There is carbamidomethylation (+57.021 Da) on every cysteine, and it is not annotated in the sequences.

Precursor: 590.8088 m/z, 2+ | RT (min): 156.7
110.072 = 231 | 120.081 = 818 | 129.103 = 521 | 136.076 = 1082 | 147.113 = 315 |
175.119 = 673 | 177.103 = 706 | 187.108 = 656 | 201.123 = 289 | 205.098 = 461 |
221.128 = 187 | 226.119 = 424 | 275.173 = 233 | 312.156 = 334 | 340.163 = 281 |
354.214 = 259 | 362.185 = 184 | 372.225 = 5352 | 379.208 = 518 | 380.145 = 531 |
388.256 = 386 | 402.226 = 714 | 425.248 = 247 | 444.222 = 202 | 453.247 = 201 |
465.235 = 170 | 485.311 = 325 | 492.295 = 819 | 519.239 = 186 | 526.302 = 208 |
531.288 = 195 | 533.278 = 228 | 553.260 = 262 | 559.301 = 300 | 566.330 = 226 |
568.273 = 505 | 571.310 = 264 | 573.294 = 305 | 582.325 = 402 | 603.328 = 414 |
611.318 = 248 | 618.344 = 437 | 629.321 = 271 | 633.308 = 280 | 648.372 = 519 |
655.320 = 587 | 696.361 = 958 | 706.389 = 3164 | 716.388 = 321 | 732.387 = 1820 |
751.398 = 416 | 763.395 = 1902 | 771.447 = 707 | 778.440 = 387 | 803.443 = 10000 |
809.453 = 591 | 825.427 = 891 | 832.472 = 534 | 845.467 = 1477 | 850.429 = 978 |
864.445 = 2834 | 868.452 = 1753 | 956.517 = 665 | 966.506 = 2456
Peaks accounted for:
175.119 y1+
379.208 y3+
492.295 y4+
706.389 y6+
803.443 y7+
402.226 y7++
966.506 y8+
362.185 y3-NH3+
187.108 a2+
312.156 PDV internal
120.081 imm F
136.076 imm Y
Sequence: DVYPDVLFGR
Estimated confidence: 0.90
Molecular formula: C55H81N13O16; Precursor error: +9.0 ppm; Cleavages seen: 6 of 9; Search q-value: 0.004; Neutral mass: 1179.603 Da; Order not fixed by the main ion series: D1-V2, D5-V6, F8-G9
Likely interfering peptide: GFLTDYIPGAK, charge 2, m/z 591.32; its peaks: y1+ 147.113, b2+ 205.098, y3+ 275.173, y4+ 372.225, y5+ 485.311, y6+ 648.372, y7+ 763.395, y8+ 864.445

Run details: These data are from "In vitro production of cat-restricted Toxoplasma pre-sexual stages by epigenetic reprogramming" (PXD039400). Organisms in this study: Homo sapiens and Toxoplasma gondii RH. Sample conditions: strain: RH AP2XII-1 mAID / AP2XI-2 mAID; material: infected human foreskin fibroblast cells; genotype: AP2XII-1 and AP2XI-2 conditional double knockdown (auxin-inducible degron); treatment: indole-3-acetic acid (AP2 depletion); time: 48 h; medium: DMEM with 10% fetal bovine serum. Protease used: trypsin. Instrument of acquisition: Q Exactive HF.